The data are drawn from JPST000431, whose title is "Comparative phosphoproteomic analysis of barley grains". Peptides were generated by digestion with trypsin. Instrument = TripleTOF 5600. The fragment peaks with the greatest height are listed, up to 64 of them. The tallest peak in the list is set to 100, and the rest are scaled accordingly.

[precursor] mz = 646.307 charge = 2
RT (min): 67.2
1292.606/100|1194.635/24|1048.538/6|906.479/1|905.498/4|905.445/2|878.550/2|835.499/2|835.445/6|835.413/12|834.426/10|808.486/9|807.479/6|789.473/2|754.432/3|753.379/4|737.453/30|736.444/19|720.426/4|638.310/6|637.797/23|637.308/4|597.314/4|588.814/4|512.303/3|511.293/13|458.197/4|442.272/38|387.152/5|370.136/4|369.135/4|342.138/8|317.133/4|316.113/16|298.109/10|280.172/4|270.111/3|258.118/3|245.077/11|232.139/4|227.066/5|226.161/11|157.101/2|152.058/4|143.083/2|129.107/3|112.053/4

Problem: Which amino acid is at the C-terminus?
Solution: The residue is arginine (R).

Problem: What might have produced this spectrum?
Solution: EDAAAPKS[+79.9663]PLGR (very high)

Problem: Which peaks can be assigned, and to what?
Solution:
m/z 227.066: b2-H2O
m/z 232.139: y2
m/z 245.077: b2
m/z 298.109: b3-H2O
m/z 316.113: b3
m/z 369.135: b4-H2O
m/z 387.152: b4
m/z 442.272: y4
m/z 458.197: b5
m/z 511.293: y5-H3PO4
m/z 597.314: precursor-H3PO4++
m/z 637.308: precursor-H2O++
m/z 637.797: precursor-NH3++
m/z 736.444: y7-H3PO4
m/z 807.479: y8-H3PO4
m/z 834.426: y7
m/z 905.445: y8